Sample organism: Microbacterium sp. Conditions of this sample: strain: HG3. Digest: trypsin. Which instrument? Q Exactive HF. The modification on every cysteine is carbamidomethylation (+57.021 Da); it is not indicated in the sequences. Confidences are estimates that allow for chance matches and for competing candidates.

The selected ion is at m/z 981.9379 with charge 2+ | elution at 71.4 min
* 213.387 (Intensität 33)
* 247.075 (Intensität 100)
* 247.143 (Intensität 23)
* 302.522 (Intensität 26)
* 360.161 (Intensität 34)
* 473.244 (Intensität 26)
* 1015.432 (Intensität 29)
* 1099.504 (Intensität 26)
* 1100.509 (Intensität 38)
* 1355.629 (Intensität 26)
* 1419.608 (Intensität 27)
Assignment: DMILATGM[Oxidation]VDGM[Oxidation]ESSFAR - 90%
PTMs: oxidation on M8 and oxidation on M12
Molecular formula: C80H131N21O30S3
Calculated monoisotopic mass: 1961.8533 Da
Mass error: +4.1 ppm
Cleavages seen: 5 of 17
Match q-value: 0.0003
Order not fixed by the main ion series: D1-M2, T6-V9, D10-R18
Interpreted peaks:
247.075,b2
360.161,b3
1015.432,y9
1419.608,y13
473.244,b4